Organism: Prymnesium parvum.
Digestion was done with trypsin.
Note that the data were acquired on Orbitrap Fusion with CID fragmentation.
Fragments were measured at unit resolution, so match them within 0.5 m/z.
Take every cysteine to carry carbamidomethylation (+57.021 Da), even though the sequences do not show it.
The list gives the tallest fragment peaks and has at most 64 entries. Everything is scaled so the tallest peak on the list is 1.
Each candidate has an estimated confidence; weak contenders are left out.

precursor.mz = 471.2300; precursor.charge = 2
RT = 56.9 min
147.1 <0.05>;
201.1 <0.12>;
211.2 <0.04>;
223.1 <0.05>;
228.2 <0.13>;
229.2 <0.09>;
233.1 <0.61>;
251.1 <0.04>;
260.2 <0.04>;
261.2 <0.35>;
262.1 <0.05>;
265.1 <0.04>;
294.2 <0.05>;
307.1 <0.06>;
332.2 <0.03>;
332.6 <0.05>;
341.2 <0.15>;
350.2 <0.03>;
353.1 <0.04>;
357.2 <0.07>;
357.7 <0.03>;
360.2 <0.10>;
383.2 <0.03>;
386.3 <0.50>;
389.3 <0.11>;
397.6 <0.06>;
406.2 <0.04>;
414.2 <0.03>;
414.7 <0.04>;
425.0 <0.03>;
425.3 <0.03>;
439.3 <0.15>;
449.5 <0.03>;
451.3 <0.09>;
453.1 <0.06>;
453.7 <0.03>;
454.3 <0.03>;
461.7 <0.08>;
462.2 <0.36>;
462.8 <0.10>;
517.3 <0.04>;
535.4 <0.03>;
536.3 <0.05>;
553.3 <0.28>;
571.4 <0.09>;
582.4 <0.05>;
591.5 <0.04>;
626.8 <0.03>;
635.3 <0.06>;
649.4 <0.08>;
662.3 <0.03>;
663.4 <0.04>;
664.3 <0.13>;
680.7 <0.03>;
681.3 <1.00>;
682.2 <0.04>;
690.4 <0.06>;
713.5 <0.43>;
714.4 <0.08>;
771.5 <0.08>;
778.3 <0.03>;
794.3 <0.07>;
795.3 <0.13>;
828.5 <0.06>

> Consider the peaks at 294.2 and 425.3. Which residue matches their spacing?
It works out to 131.1, which fits methionine (M) (residue mass 131.0).

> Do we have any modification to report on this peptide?
Yes; oxidation on M6.

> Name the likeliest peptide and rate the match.
FLQQMM(ox)K 85%; or FLQQM(ox)MK 15%
The site of the modification is ambiguous.

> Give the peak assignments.
y1 (147.1); a2 (233.1); b2 (261.2); y2 (294.2); y5 2+ (341.2); b3 (389.3); y3 (425.3); precursor-H2O 2+ (462.2); b4 (517.3); y4-NH3 (536.3); y4 (553.3); y5-NH3 (664.3); y5 (681.3); y5 iso1 (682.2); b6-NH3 (778.3); b6 (795.3)

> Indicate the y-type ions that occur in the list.
y1, y2, y3, y4 and y5.

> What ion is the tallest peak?
m/z 681.3 is due to y5, that is, the last 5 residues (QQMMK), charge 1+.

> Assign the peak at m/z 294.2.
m/z 294.2 is assigned as y2, that is, the last 2 residues (MK), charge 1+.

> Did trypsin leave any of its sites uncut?
Count: 0.